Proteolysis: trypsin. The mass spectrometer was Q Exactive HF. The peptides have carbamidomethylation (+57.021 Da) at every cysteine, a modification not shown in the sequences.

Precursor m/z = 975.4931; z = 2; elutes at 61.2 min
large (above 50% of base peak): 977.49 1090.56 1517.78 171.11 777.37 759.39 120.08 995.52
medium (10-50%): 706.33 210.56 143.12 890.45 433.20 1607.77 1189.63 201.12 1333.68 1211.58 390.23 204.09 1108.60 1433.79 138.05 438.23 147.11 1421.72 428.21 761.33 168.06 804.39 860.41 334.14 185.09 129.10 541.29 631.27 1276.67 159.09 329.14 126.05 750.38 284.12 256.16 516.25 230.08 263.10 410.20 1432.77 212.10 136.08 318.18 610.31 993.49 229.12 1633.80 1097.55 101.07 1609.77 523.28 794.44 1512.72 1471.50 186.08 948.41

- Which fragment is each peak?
  imm. F 120.08, y1-H2O 129.10, a2 143.12, y1 147.11, b2 171.11, internal PS 185.09, internal LS 201.12, internal ND 230.08, internal FD 263.10, b3 318.18, internal PSGS 329.14, internal AFD 334.14, y4 390.23, internal PSGSV 428.21, b4 433.20, internal PSGSVL 541.29, y7 706.33, y16-H2O++ 750.38, y16++ 759.39, b8 761.33, y8 777.37, b9 860.41, y9 890.45, y10 977.49, y11 1090.56, y12 1189.63, y13 1276.67, y14 1333.68, y16 1517.78

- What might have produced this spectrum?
  #1 VAFDPSGSVLSIASNDGSVK 99%

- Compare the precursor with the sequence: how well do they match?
  The error is -1.3 ppm, given a calculated m/z of 975.4944.

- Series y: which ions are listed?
  y1, y4, y7, y8, y9, y10, y11, y12, y13, y14 and y16.

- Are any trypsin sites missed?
  Missed sites: 0.